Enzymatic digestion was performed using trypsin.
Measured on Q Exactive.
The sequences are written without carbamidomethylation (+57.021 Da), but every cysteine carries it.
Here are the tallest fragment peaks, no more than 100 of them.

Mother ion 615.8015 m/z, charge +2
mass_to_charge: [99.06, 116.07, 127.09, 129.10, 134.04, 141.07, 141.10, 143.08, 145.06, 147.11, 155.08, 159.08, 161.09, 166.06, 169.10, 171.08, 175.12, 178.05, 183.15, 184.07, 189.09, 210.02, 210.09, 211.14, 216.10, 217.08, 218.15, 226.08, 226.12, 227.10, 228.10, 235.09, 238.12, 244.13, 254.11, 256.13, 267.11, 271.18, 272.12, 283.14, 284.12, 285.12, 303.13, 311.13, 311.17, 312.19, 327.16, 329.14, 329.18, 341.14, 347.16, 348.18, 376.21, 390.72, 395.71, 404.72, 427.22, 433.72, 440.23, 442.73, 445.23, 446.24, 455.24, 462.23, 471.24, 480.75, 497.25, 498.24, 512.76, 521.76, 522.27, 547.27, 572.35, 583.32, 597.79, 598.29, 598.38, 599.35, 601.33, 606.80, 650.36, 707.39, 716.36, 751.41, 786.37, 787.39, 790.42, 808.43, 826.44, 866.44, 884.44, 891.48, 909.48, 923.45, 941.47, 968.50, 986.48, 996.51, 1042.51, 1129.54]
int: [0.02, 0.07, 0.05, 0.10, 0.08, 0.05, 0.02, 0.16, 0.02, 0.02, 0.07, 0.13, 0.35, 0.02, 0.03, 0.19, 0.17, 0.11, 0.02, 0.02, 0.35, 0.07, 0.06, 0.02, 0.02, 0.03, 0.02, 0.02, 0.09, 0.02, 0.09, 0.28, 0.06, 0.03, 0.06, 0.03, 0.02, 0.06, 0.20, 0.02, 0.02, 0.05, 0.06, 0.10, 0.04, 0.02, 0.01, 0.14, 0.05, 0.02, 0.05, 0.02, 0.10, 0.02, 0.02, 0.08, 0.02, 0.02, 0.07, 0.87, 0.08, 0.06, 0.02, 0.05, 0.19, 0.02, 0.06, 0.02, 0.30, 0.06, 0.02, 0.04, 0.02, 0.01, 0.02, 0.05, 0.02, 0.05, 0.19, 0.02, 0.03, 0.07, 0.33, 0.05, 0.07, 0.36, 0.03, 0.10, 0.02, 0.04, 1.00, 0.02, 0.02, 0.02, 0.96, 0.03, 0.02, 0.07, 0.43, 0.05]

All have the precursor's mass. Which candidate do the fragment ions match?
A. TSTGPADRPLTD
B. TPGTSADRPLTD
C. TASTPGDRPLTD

A, i.e. TSTGPADRPLTD. Matching b and y ions: 18 for A, 11 for B and 9 for C.

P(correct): 99%
Peak labels: internal GP-CO at 127.09, y1 at 134.04, internal TG-H2O at 141.07, internal PA-CO at 141.10, internal GP at 155.08, internal TG at 159.08, a2 at 161.09, internal PA at 169.10, b2-H2O at 171.08, internal PL-CO at 183.15, b2 at 189.09, internal PL at 211.14, y2-H2O at 217.08, internal GPA at 226.12, y2 at 235.09, internal TGP-H2O at 238.12, internal TGP at 256.13, b3-H2O at 272.12, internal PAD at 284.12, internal PLT at 312.19, internal TGPA at 327.16, b4-H2O at 329.14, internal GPAD at 341.14, b4 at 347.16, y3 at 348.18, y4-H2O at 427.22, y8-H2O²⁺ at 433.72, internal PADR at 440.23, y8²⁺ at 442.73, y4 at 445.23, y9-H2O²⁺ at 462.23, y9²⁺ at 471.24, y10-H2O²⁺ at 512.76, y10²⁺ at 521.76, y5-H2O at 583.32, y5 at 601.33, internal PADRPL at 650.36, y6 at 716.36, b8 at 786.37, y7 at 787.39, y8-H2O at 866.44, y8 at 884.44, y9-H2O at 923.45, y9 at 941.47, b10 at 996.51, y10 at 1042.51, y11 at 1129.54